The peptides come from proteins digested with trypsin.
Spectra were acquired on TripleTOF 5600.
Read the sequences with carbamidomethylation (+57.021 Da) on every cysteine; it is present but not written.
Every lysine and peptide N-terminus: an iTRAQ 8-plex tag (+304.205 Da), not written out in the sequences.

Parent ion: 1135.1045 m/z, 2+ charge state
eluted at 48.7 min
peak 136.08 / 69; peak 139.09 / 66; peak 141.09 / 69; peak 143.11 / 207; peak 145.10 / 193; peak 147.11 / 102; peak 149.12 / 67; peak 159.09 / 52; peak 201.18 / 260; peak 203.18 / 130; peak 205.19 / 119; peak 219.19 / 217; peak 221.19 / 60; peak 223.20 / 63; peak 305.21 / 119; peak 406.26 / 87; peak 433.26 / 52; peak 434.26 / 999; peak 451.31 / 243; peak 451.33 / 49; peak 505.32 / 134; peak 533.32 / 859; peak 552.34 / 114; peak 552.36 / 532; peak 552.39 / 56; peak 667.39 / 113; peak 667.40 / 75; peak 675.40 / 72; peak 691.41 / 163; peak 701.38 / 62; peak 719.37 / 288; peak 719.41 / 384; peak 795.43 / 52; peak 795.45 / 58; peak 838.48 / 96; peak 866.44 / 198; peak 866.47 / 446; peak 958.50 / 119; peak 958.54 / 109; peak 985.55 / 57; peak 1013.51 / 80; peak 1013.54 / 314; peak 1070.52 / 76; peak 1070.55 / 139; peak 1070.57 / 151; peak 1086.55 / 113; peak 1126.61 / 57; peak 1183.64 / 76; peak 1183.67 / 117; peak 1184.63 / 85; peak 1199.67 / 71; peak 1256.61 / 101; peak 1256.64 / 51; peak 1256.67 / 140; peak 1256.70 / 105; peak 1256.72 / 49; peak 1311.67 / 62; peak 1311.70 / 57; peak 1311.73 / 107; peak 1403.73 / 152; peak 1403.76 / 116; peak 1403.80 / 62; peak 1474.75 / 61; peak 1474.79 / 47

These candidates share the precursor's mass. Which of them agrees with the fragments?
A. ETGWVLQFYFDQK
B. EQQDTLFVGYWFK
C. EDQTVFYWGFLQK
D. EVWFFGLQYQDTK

D, i.e. EVWFFGLQYQDTK. Counting the matched b and y ions gives 2 for A, 2 for B, 2 for C and 17 for D.

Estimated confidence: firm
Interpreted peaks: immonium Y at 136.08 | immonium W at 159.09 | tag ion at 305.21 | a1 at 406.26 | b1 at 434.26 | y1 at 451.31 | a2 at 505.32 | b2 at 533.32 | y2 at 552.36 | y3 at 667.39 | a3 at 691.41 | b3-H2O at 701.38 | b3 at 719.41 | y4 at 795.45 | b4 at 866.47 | y5 at 958.50 | a5 at 985.55 | b5 at 1013.54 | b6 at 1070.55 | parent-NH3++ at 1126.61 | b7 at 1183.64 | y7 at 1199.67 | y8 at 1256.67 | b8 at 1311.70 | y9 at 1403.76 | b9 at 1474.75